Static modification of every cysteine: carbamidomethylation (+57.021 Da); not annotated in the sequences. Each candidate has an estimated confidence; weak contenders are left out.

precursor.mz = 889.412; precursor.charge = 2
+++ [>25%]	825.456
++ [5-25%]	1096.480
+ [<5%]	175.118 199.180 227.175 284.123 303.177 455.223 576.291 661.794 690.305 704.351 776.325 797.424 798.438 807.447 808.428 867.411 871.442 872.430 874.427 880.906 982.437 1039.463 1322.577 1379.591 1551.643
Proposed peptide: LLGDGPEGGDYQCLQR, probability 99%
Mods: only the fixed ones | Molecular formula: C74H116N22O27S | Explained intensity: 26% | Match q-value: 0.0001 | Precursor neutral mass: 1776.809 Da | Residues whose order the peaks leave open: G3-D4, P6-E7, C13-L14
Interpreted peaks: y1 (175.12), a2 (199.18), b2 (227.18), int GPE (284.12), y2 (303.18), y4 (576.29), y11(2+) (661.79), y12(2+) (690.31), y5 (704.35), y14(2+) (776.33), y6 (867.41), y7 (982.44), y8 (1039.46), y9 (1096.48), y11 (1322.58), y12 (1379.59), y14 (1551.64)

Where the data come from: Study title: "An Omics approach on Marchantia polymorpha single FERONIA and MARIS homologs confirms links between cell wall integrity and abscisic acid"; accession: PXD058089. The sample was taken from Marchantia polymorpha. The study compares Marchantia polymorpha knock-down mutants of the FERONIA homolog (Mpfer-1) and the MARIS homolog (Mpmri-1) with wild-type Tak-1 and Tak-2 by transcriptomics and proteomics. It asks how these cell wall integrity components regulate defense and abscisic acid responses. Sample details: run type: fraction series; material: thallus with rhizoids; pooled conditions: Tak-1, Tak-2, Mpfer-1, Mpmri-1; extract: strong cation exchange fractionation; fraction: SCX fraction 5. Digestion protease: trypsin. Instrument: Q Exactive Plus (fragmentation by HCD).